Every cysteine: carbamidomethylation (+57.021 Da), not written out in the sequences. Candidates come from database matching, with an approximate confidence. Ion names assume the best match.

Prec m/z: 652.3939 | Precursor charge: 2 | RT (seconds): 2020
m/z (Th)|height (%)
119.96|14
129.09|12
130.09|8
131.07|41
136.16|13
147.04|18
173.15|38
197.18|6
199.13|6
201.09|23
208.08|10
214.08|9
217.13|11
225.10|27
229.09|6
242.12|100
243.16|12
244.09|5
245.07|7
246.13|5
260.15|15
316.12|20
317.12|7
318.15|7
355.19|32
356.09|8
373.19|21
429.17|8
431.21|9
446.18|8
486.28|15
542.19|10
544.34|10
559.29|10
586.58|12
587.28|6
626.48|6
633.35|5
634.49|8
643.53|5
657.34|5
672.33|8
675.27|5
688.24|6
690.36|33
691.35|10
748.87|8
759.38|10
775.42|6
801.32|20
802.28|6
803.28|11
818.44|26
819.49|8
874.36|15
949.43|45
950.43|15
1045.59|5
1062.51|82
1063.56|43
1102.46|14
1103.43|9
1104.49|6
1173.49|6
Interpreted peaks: 147.04 = y1, 260.15 = y2, 373.19 = y3, 633.35 = y5, 690.36 = y6, 818.44 = y7, 949.43 = y8, 1062.51 = y9, 242.12 = b2, 355.19 = b3, 129.09 = y1-18, 672.33 = y6-18, 1045.59 = y9-17, 225.10 = b2-17, 801.32 = b7-17, 214.08 = a2, 486.28 = y4 or b4, 643.53 = p-18^2, 119.96 = imm(F), 691.35 = y6+i, 802.28 = b7-17+i, 819.49 = y7+i, 950.43 = y8+i, 1063.56 = y9+i
Peptide call: LQLMQGFLLLK (confidence 0.99)
Mods: none | Formula: C62H106N14O14S | Matched intensity: 58% | From protein: Survival of motor neuron-related-splicing factor 30 (Tdrd3, Q9VUH8) | Observed mass: 1302.773 Da | Residues whose order the peaks leave open: L1-Q2, F7-L8

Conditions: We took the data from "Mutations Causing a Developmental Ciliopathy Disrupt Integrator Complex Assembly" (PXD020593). Species in the dataset: Drosophila melanogaster and Homo sapiens. Cleavage enzyme: trypsin. Mass spectrometer: Orbitrap Fusion. Fragment m/z values are accurate only to about 0.5.